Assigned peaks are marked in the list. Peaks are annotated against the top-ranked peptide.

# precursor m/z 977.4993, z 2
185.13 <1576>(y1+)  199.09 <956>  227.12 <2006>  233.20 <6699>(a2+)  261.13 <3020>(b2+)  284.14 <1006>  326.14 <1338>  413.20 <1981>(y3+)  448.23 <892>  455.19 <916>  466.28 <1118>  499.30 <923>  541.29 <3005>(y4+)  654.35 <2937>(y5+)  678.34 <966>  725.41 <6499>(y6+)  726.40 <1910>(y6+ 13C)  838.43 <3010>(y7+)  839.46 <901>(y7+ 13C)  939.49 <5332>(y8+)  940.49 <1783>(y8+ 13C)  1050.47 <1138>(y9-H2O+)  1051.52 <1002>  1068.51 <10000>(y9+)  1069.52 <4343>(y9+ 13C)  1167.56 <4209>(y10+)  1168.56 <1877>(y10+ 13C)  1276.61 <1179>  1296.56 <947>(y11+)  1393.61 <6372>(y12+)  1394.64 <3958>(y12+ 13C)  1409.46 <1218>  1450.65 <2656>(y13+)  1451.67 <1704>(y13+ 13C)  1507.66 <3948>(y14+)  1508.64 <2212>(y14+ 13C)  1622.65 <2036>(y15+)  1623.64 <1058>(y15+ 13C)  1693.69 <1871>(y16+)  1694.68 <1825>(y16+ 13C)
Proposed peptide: FIADGGPEVETIALQNNR[+10.0083]
Chance of being right: 0.99
Runners-up: none
Mods: a heavy SILAC label on R18 | Error: +0.5 ppm | Intensity explained: 87% | Backbone bonds with an ion: 15 of 17 | Taxon: Homo sapiens | Observed mass: 1952.984 Da | Order taken from the database: F1-I2

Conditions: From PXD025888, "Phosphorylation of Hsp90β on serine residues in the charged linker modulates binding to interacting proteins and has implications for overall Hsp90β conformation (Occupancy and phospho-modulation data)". Species sampled: Homo sapiens. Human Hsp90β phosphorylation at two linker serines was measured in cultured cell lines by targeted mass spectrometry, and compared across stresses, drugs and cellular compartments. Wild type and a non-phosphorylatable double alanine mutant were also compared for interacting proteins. Acquisition instrument: Orbitrap Fusion. Expect fragment mass errors of up to 0.5 m/z.